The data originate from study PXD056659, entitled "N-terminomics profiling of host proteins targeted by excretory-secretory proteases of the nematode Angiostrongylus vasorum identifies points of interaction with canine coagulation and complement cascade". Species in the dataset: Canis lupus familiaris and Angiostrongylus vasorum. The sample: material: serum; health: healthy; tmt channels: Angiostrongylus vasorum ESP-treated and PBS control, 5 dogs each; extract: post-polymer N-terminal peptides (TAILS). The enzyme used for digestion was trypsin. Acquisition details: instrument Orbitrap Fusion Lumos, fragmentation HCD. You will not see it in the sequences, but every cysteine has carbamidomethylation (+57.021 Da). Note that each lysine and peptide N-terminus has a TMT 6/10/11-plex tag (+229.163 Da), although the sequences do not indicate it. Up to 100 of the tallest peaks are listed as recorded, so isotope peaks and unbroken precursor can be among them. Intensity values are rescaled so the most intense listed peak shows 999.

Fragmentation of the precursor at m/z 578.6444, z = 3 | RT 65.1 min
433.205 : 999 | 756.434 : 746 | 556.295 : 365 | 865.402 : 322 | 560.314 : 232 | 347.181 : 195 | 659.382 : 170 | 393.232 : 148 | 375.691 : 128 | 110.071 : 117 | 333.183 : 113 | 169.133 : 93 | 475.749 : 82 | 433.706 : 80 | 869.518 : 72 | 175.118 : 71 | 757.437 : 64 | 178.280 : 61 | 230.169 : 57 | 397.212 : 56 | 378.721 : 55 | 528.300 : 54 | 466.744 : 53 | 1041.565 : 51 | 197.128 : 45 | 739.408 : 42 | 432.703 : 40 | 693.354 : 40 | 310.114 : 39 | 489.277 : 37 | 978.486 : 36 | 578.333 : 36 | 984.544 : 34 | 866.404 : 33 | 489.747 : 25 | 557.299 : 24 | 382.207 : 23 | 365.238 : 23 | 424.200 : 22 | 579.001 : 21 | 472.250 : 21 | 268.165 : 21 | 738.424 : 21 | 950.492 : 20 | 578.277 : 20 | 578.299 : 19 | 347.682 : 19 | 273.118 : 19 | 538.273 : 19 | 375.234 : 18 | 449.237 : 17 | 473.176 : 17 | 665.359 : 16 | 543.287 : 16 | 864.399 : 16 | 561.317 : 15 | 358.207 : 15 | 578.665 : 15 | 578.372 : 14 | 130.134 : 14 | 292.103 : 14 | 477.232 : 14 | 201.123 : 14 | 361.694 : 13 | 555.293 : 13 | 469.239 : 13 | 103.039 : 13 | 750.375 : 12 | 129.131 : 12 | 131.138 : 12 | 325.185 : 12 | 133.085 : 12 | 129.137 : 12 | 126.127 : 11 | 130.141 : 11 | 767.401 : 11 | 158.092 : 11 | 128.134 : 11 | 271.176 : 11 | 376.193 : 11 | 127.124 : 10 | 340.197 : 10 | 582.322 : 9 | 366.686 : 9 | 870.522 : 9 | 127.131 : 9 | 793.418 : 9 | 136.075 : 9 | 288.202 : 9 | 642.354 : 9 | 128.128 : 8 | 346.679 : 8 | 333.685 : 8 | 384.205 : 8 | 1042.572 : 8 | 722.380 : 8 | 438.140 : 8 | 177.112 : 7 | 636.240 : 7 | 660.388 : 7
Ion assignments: 175.12 y1, 288.20 y2, 375.23 y3, 489.28 y4, 560.31 y5, 659.38 y6, 756.43 y7, 378.72 y7^2+, 869.52 y8, 984.54 y9, 1041.57 y10, 393.23 b1, 556.30 b2, 693.35 b3, 347.18 b3^2+, 750.38 b4, 375.69 b4^2+, 865.40 b5, 433.21 b5^2+, 978.49 b6, 489.75 b6^2+, 538.27 b7^2+, 158.09 y1-17, 271.18 y2-17, 358.21 y3-17, 472.25 y4-17, 543.29 y5-17, 642.35 y6-17, 738.42 y7-18, 739.41 y7-17, 366.69 b4-18^2+, 424.20 b5-18^2+, 365.24 a1, 528.30 a2, 665.36 a3, 722.38 a4, 950.49 a6, 169.13 int. PV-28, 197.13 int. PV, 201.12 int. SL, 268.17 int. PVA, 273.12 int. ANS, 310.11 int. HGD, 382.21 int. PVAN, 469.24 int. PVANS, 473.18 int. YHGD, 582.32 int. PVANSL, 110.07 imm(H), 136.08 imm(Y), 230.17 whole tag, 126.13 reporter ion, 127.12 reporter ion, 127.13 reporter ion, 128.13 reporter ion, 128.13 reporter ion, 129.13 reporter ion, 129.14 reporter ion, 130.13 reporter ion, 130.14 reporter ion, 131.14 reporter ion, 347.68 b3^2+ iso1, 376.19 b4^2+ iso1, 433.71 b5^2+ iso1, 557.30 b2 iso1, 561.32 y5 iso1, 660.39 y6 iso1, 757.44 y7 iso1, 866.40 b5 iso1, 870.52 y8 iso1, 1042.57 y10 iso1
Match: YYHGDIPVANSLR 99%
Theoretical neutral mass: 1732.9100 Da
Mass error: +0.8 ppm
Backbone bonds with an ion: 12 of 12
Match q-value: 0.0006
Order not fixed by the main ion series: none